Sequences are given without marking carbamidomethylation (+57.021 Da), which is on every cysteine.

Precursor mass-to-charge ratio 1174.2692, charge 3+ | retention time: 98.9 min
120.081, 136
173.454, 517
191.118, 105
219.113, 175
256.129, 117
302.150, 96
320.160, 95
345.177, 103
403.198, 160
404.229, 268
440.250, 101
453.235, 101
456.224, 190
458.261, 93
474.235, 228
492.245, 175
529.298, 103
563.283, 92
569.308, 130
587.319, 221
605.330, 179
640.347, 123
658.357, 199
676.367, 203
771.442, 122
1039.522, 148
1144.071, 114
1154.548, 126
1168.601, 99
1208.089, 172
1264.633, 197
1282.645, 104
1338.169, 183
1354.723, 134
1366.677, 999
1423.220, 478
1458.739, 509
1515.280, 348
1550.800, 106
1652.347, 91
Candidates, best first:
1. FATTALALGFIEEFLEKEEVKDASGSYAVWAK: 0.90
Chemical formula: C164H246N36O50; Mass error: +1.3 ppm; Share of listed intensity explained: 76%; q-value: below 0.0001; Protein match: YkgG-like protein (SMUL_1317, A0AA86DXW8); Residues: 20-51; Order not fixed by the main ion series: F1-A2, E12-V20, A23-V29, W30-K32
Peak identities: y3 = 404.229; y10 = 1039.522; y11 = 1154.548; y12 = 1282.645; y21++ = 1208.089; y22++ = 1264.633; y23++ = 1338.169; y24++ = 1366.677; y25++ = 1423.220; y26++ = 1458.739; y27++ = 1515.280; y28++ = 1550.800; b2 = 219.113; b3 = 320.160; b5 = 492.245; b6 = 605.330; b7 = 676.367; b3-H2O = 302.150; b4-H2O = 403.198; b5-H2O = 474.235; b6-H2O = 587.319; b7-H2O = 658.357; b8-H2O = 771.442; a2 = 191.118; parent-NH3+++ = 1168.601; internal-ATTA = 345.177; imm F = 120.081

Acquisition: The study's record names Sulfurospirillum multivorans and Sulfurospirillum cavolei NBRC 109482. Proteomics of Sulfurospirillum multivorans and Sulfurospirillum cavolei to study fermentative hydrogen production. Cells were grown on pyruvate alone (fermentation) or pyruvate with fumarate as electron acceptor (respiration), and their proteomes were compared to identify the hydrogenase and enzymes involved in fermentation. Cells lysed by bead mill; crude extract run briefly into SDS gel, band excised, reduced, alkylated, trypsin digested, ZipTip desalted; nano-LC C18 90 min gradient, Orbitrap Fusion DDA with HCD. Sample conditions: material: cells; extract: crude extract, short SDS gel cleanup. The digesting enzyme was trypsin. The mass spectrometer used was Orbitrap Fusion, with HCD as the fragmentation method.